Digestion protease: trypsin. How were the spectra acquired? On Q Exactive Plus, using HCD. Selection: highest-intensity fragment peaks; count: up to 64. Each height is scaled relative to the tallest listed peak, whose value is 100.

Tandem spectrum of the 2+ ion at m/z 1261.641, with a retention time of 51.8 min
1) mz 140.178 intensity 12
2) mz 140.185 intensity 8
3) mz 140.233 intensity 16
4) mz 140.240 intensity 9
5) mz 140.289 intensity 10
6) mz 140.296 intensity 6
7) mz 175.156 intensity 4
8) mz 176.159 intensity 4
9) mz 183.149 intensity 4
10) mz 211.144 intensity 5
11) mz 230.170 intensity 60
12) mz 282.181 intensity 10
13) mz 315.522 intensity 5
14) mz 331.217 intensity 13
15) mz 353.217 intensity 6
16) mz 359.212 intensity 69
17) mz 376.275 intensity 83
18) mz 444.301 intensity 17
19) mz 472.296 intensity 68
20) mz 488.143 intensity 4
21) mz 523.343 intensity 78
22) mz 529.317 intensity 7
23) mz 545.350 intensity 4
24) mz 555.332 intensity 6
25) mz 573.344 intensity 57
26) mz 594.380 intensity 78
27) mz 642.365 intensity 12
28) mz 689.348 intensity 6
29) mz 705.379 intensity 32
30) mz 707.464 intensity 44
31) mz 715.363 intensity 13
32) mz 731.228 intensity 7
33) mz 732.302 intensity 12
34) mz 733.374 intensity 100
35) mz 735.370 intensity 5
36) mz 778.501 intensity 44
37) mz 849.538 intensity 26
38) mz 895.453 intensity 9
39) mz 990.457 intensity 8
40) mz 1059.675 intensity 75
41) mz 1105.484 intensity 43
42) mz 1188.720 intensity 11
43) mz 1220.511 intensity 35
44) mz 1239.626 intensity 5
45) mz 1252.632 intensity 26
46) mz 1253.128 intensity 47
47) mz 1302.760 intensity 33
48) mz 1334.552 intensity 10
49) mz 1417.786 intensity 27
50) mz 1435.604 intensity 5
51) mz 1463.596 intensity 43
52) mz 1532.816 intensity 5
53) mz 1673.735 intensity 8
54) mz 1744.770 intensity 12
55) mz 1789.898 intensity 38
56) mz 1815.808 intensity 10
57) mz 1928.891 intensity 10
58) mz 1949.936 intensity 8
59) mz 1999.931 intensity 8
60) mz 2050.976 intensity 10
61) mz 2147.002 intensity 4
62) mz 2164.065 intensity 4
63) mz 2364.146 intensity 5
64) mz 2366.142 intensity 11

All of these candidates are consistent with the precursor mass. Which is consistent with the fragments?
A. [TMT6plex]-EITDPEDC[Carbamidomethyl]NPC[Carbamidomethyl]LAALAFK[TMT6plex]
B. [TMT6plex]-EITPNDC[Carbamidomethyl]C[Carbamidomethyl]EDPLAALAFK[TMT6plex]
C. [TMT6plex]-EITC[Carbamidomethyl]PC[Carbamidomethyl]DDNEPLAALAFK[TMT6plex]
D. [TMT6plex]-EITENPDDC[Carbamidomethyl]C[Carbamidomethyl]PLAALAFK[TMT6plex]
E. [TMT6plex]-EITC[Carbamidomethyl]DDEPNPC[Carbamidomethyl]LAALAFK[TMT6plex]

(C)
The matched b and y ions number 18 for A, 20 for B, 31 for C, 20 for D and 21 for E.

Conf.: firm
Peak assignments: PL-CO internal 183.149 | PL internal 211.144 | intact tag 230.170 | PLA internal 282.181 | a1 331.217 | PLAA internal 353.217 | b1 359.212 | y1 376.275 | a2 444.301 | b2 472.296 | PC[Carbamidomethyl]DD internal 488.143 | y2 523.343 | a3 545.350 | b3-H2O 555.332 | b3 573.344 | y3 594.380 | a4 705.379 | y4 707.464 | b4-H2O 715.363 | PC[Carbamidomethyl]DDNE internal 731.228 | b4 733.374 | y5 778.501 | y6 849.538 | y14²⁺ 895.453 | b6 990.457 | y8 1059.675 | b7 1105.484 | y9 1188.720 | b8 1220.511 | precursor-H2O²⁺ 1252.632 | precursor-NH3²⁺ 1253.128 | y10 1302.760 | b9 1334.552 | y11 1417.786 | a10 1435.604 | b10 1463.596 | y12 1532.816 | b12 1673.735 | b13 1744.770 | y14 1789.898 | b14 1815.808 | b15 1928.891 | y15 1949.936 | b16 1999.931 | y16 2050.976 | b17 2147.002 | y17 2164.065